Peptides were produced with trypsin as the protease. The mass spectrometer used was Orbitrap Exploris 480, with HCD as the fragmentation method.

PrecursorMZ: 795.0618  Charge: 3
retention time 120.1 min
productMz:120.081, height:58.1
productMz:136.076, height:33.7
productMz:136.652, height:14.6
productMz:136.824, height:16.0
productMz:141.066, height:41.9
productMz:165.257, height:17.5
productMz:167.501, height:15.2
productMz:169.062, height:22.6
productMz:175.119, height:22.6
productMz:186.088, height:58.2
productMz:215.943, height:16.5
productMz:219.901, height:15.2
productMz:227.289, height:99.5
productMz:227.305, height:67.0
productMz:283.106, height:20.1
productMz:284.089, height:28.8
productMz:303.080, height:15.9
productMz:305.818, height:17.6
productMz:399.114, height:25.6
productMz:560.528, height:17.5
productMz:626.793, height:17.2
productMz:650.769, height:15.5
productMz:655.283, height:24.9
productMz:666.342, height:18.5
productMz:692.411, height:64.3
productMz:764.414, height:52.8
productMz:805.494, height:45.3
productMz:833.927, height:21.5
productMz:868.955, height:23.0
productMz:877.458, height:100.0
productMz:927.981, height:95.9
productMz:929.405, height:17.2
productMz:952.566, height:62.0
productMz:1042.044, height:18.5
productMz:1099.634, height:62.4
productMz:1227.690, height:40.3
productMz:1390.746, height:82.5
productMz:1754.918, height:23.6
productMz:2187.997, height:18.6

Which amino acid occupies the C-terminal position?
R = arginine.

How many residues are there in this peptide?
It has 19 residues.

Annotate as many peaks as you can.
y1+	175.119
y5+	692.411
y6+	805.494
y7+	952.566
y8+	1099.634
y9+	1227.690
y10+	1390.746
y11++	764.414
y13++	877.458
y14++	927.981
y16++	1042.044
b2+	186.088
b2-NH3+	169.062
b3-H2O+	283.106
b3-NH3+	284.089
b4-NH3+	399.114
PEHYQ internal	655.283
F immonium	120.081
Y immonium	136.076

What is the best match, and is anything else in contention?
ANDDLTPEHYQFFLYQLLR (99%)

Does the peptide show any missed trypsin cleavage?
Missed cleavages: none.

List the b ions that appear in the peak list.
b2.

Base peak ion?
m/z 877.458 is y13++: the last 13 residues (PEHYQFFLYQLLR), charge 2+.

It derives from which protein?
Mitogen-activated protein kinase 8 (MPK8, Q9LM33), residues 198 to 216 (not unique: other genes encoding it, 10).